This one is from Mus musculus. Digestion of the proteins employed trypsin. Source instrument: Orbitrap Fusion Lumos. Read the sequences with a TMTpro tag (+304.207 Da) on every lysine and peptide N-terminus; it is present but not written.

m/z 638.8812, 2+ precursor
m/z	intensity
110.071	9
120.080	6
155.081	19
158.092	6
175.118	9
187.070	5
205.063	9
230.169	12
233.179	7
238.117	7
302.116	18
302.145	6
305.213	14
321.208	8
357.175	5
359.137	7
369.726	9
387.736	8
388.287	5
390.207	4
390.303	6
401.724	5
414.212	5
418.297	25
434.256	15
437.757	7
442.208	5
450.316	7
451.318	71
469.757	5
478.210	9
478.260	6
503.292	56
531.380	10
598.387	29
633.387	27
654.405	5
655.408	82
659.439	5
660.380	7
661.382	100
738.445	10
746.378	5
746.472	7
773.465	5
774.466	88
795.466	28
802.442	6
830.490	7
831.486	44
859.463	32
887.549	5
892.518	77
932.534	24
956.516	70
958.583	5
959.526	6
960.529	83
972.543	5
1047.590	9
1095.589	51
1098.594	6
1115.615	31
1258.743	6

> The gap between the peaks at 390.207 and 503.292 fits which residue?
Gap of 113.085 observed, consistent with residue mass 113.084 for leucine or isoleucine (L/I).

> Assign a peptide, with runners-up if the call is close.
1. ILQDIASGR, high, 99%

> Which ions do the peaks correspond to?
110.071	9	unassigned
120.080	6	unassigned
155.081	19	unassigned
158.092	6	y1-NH3
175.118	9	y1
187.070	5	unassigned
205.063	9	unassigned
230.169	12	unassigned
233.179	7	unassigned
238.117	7	unassigned
302.116	18	unassigned
302.145	6	y3-NH3
305.213	14	tag ion
321.208	8	unassigned
357.175	5	internal LQD
359.137	7	unassigned
369.726	9	unassigned
387.736	8	unassigned
388.287	5	unassigned
390.207	4	y4
390.303	6	a1
401.724	5	unassigned
414.212	5	unassigned
418.297	25	b1
434.256	15	unassigned
437.757	7	unassigned
442.208	5	unassigned
450.316	7	unassigned
451.318	71	unassigned
469.757	5	unassigned
478.210	9	unassigned
478.260	6	unassigned
503.292	56	y5
531.380	10	b2
598.387	29	unassigned
633.387	27	unassigned
654.405	5	unassigned
655.408	82	unassigned
659.439	5	b3
660.380	7	unassigned
661.382	100	unassigned
738.445	10	unassigned
746.378	5	y7
746.472	7	a4
773.465	5	unassigned
774.466	88	b4
795.466	28	unassigned
802.442	6	unassigned
830.490	7	unassigned
831.486	44	unassigned
859.463	32	y8
887.549	5	b5
892.518	77	unassigned
932.534	24	unassigned
956.516	70	unassigned
958.583	5	b6
959.526	6	unassigned
960.529	83	unassigned
972.543	5	unassigned
1047.590	9	unassigned
1095.589	51	unassigned
1098.594	6	unassigned
1115.615	31	unassigned
1258.743	6	unassigned

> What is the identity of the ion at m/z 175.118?
m/z 175.118 is labelled y1, which refers to the last residue (R), charge 1+.

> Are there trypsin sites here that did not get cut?
None were missed.